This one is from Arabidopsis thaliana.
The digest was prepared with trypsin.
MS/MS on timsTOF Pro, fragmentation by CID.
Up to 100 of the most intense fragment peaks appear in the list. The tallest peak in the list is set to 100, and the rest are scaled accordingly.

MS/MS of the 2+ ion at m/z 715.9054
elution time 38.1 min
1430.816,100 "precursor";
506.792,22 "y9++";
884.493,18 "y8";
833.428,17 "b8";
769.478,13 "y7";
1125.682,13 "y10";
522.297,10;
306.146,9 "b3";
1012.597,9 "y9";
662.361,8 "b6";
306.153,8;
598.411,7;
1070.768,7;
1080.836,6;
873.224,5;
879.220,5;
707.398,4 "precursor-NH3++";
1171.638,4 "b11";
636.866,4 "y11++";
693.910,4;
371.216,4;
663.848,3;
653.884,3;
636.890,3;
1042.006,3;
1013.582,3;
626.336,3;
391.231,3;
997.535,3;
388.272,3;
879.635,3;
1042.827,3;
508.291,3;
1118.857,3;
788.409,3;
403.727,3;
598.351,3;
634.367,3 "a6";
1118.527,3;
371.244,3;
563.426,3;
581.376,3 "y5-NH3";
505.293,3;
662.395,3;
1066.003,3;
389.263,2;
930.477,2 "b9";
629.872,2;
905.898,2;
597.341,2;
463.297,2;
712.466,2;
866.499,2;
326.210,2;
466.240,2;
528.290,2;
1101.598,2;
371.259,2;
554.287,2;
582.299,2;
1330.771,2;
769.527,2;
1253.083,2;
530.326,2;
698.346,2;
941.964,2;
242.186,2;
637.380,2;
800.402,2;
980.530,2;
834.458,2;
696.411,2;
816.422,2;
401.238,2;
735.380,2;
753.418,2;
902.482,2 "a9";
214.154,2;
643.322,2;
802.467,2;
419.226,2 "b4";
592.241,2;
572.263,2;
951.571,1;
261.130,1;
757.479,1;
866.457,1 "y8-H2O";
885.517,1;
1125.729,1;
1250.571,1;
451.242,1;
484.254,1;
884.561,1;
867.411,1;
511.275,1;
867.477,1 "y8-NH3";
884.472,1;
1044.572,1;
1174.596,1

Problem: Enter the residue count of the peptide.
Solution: Residue count: 13.

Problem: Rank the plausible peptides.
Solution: TGFLKDGNPIQLK (0.99)

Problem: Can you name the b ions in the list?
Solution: b3, b4, b6, b8, b9 and b11.